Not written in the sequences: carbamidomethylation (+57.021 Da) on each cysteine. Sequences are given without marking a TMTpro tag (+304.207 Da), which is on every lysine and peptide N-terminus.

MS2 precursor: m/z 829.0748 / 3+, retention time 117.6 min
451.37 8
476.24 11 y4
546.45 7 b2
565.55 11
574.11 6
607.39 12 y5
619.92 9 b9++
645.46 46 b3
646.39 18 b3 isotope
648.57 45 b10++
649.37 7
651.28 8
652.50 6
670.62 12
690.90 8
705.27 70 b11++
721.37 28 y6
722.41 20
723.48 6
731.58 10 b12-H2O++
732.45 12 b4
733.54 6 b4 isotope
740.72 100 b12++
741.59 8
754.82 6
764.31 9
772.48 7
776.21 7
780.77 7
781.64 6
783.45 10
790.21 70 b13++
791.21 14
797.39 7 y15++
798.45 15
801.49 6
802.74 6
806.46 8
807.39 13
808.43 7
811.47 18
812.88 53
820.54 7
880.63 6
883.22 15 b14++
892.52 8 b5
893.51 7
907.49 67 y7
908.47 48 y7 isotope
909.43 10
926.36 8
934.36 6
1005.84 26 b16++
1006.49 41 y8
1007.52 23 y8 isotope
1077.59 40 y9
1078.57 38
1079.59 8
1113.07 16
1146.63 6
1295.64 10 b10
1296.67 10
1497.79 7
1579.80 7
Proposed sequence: QLVSCSSDGGIAVWNMDVSR
Probability correct: 99%
Runners-up: none close
Modifications: only the fixed ones
Chemical formula: C98[13C]7H170N28[15N]2O35S2
Theoretical neutral mass: 2484.2062 Da
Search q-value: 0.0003
Measured neutral mass: 2484.203 Da
Order taken from the database: Q1-L2, S6-G9, D17-R20

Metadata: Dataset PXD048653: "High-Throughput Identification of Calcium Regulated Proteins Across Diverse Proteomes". Sample organism: Homo sapiens. Proteins were subjected to digestion with trypsin. The peptide ions were fragmented by CID; the mass spectrometer was Orbitrap Eclipse. Low-resolution MS/MS; allow 0.5 m/z on fragment masses.